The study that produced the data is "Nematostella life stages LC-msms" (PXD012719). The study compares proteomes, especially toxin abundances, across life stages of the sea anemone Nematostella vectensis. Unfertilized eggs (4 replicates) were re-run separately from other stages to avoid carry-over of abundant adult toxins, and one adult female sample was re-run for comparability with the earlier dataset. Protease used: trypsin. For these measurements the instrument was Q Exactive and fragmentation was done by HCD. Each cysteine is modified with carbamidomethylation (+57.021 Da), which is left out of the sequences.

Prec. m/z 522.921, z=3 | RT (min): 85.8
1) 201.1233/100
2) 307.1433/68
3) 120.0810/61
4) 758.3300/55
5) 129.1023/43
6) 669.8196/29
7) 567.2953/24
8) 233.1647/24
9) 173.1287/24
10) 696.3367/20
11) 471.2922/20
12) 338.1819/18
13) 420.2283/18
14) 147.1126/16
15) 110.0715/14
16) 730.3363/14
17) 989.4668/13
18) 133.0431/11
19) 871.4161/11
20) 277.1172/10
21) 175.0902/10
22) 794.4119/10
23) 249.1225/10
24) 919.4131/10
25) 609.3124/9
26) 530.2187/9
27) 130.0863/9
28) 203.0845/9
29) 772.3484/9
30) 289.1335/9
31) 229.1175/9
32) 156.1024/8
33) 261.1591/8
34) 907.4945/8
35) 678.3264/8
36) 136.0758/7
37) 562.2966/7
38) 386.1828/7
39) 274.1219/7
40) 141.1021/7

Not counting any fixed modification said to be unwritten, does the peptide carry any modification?
None to report.

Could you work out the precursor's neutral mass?
First m/z − 1.00728, then × 3: 1565.741 Da.

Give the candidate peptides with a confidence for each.
  DIERDEIEFICK: confident

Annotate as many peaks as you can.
{"147.1126": "y1", "307.1433": "y2", "420.2283": "y3", "567.2953": "y4", "696.3367": "y5", "669.8196": "y10++", "229.1175": "b2", "758.3300": "b6", "871.4161": "b7", "129.1023": "y1-H2O", "130.0863": "y1-NH3", "289.1335": "y2-H2O", "678.3264": "y5-H2O", "249.1225": "b4-NH3++", "201.1233": "a2", "730.3363": "a6", "233.1647": "FI-CO internal", "261.1591": "FI internal", "274.1219": "IC internal", "277.1172": "EF internal", "530.2187": "ERDE internal", "120.0810": "immonium F", "133.0431": "immonium C(cam)"}

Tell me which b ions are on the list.
b2, b6 and b7.

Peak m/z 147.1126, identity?
The ion at m/z 147.1126 is y1, corresponding to the last residue (K), charge 1+.